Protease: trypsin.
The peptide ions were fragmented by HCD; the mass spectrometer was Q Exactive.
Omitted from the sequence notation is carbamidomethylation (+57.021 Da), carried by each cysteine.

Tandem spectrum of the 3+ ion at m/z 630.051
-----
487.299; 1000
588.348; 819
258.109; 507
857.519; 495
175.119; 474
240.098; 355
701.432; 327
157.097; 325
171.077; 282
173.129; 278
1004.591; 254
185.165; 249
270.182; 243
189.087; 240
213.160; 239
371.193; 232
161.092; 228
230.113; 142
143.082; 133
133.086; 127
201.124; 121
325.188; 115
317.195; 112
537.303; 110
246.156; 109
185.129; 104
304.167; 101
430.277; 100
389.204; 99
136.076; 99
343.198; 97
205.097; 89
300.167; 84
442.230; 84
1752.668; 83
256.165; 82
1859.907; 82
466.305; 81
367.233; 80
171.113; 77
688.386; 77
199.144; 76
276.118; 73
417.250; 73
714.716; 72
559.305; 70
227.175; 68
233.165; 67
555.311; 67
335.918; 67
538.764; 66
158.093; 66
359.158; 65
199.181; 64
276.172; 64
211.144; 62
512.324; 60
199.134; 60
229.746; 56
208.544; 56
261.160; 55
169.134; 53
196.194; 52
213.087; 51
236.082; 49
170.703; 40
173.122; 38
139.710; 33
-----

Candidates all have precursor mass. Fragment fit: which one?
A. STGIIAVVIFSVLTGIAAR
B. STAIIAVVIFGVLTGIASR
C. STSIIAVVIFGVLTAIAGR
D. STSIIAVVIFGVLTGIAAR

Answer: D
The number of matched b and y ions is 8 for A, 2 for B, 9 for C and 12 for D.

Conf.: confident, 99%
Peak assignments: int AA at 143.082 | int GV at 157.097 | y1-NH3+ at 158.093 | a2+ at 161.092 | b2-H2O+ at 171.077 | int AV at 171.113 | int SI-CO at 173.129 | y1+ at 175.119 | int IA at 185.129 | int VI-CO at 185.165 | b2+ at 189.087 | int VV at 199.144 | int II-CO at 199.181 | int SI at 201.124 | int FG at 205.097 | int VI at 213.160 | int II at 227.175 | int IF-CO at 233.165 | y2+ at 246.156 | int IAA at 256.165 | b3-H2O+ at 258.109 | int IF at 261.160 | int AVV at 270.182 | b3+ at 276.118 | y3-NH3+ at 300.167 | int FGV at 304.167 | y3+ at 317.195 | int TGIA at 343.198 | b4-H2O+ at 371.193 | b4+ at 389.204 | int VIFG at 417.250 | y4+ at 430.277 | y5+ at 487.299 | b6-H2O+ at 555.311 | y6+ at 588.348 | y7+ at 701.432 | y9+ at 857.519 | y10+ at 1004.591